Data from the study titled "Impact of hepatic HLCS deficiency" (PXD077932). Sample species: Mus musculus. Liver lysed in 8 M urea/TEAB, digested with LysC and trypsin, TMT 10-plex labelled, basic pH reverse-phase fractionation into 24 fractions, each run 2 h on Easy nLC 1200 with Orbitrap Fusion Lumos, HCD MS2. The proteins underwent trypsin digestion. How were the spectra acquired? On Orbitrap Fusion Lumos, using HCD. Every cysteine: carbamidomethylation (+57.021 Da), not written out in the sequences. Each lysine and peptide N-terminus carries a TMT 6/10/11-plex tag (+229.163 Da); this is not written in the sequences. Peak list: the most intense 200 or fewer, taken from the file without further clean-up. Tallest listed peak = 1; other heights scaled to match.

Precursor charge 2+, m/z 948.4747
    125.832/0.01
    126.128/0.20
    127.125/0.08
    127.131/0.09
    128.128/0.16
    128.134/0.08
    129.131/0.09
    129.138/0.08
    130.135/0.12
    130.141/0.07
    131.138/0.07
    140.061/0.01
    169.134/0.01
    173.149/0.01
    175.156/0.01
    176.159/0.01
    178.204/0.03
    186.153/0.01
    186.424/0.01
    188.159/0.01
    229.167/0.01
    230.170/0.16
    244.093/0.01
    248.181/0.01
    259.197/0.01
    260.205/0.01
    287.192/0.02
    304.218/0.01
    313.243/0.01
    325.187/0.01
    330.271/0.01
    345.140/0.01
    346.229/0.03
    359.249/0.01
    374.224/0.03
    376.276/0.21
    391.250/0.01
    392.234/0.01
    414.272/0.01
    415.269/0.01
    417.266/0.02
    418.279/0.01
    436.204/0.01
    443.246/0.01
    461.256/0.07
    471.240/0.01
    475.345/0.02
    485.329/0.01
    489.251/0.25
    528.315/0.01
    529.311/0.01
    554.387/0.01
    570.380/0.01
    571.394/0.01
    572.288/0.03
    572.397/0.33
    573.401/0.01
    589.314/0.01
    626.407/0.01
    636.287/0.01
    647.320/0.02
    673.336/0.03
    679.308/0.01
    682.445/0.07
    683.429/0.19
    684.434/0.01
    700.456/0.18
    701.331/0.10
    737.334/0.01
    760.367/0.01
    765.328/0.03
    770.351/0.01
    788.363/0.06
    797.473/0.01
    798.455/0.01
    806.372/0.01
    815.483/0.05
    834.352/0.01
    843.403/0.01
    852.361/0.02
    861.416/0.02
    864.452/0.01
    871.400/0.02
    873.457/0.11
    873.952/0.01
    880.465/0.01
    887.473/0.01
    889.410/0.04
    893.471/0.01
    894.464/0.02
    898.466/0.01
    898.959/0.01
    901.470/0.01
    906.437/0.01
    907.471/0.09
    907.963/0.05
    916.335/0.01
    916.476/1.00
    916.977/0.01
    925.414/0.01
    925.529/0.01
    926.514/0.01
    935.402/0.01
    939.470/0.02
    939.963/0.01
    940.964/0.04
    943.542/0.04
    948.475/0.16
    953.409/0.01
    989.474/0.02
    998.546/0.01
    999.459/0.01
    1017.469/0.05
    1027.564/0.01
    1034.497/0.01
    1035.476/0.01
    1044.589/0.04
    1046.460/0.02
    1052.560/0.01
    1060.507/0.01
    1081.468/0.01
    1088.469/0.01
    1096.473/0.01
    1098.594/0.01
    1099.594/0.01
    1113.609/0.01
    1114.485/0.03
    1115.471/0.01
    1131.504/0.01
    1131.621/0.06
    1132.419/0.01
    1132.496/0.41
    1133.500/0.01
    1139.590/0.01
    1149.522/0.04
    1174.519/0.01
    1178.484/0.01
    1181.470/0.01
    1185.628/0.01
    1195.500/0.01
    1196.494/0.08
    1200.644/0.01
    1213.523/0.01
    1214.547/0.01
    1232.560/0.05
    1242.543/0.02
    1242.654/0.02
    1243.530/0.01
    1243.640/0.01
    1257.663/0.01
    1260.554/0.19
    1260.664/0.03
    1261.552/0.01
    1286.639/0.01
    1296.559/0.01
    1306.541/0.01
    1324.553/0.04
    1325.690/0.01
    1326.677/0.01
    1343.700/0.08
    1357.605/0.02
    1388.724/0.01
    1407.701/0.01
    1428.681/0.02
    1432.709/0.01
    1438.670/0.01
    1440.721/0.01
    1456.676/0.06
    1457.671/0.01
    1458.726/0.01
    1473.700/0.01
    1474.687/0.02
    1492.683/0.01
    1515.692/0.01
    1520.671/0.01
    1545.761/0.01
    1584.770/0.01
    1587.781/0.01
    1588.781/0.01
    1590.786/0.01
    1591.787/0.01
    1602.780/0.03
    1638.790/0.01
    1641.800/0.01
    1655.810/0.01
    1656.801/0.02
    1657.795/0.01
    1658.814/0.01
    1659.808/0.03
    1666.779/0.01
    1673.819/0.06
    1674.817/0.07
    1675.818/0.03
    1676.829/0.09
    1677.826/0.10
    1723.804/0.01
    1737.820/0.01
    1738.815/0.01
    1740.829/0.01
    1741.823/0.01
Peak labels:
376.276: y1
475.345: y2
572.397: y3
700.456: y4
815.483: y5
943.542: y6
1044.589: y7
1131.621: y8
1260.664: y9
1407.701: y10
287.192: b1
374.224: b2
489.251: b3
636.287: b4
765.328: b5
852.361: b6
953.409: b7
1081.468: b8
1196.494: b9
1324.553: b10
1520.671: b12
359.249: y1-NH3
554.387: y3-H2O
682.445: y4-H2O
683.429: y4-NH3
797.473: y5-H2O
798.455: y5-NH3
925.529: y6-H2O
926.514: y6-NH3
1027.564: y7-NH3
1113.609: y8-H2O
1242.654: y9-H2O
1243.640: y9-NH3
1343.700: y10-CH4SO
1458.726: y11-CH4SO
1545.761: y12-CH4SO
471.240: b3-H2O
572.288: b4-CH4SO
701.331: b5-CH4SO
788.363: b6-CH4SO
834.352: b6-H2O
889.410: b7-CH4SO
935.402: b7-H2O
1017.469: b8-CH4SO
1132.496: b9-CH4SO
1178.484: b9-H2O
1260.554: b10-CH4SO
1306.541: b10-H2O
1357.605: b11-CH4SO
1456.676: b12-CH4SO
259.197: a1
346.229: a2
461.256: a3
737.334: a5
925.414: a7
1296.559: a10
1492.683: a12
916.476: parent-CH4SO 2+
939.470: parent-H2O 2+
948.475: parent 2+
325.187: int QPV
345.140: int TQD
230.170: intact tag
126.128: reporter ion
127.125: reporter ion
127.131: reporter ion
128.128: reporter ion
128.134: reporter ion
129.131: reporter ion
129.138: reporter ion
130.135: reporter ion
130.141: reporter ion
131.138: reporter ion
573.401: y3 13C
684.434: y4-NH3 13C
916.977: parent-CH4SO 2+ 13C
1133.500: b9-CH4SO 13C
1261.552: b10-CH4SO 13C
1457.671: b12-CH4SO 13C
Putative IDs: {"GSDM(ox)ESTQDQPVK": "near certain"}
Modified residues: oxidation on M4; Formula: C72[13C]8H132N18[15N]2O30S; Monoisotopic mass: 1894.9348 Da; Precursor error: +0.0 ppm; Intensity explained: 75%; Taxon: Mus musculus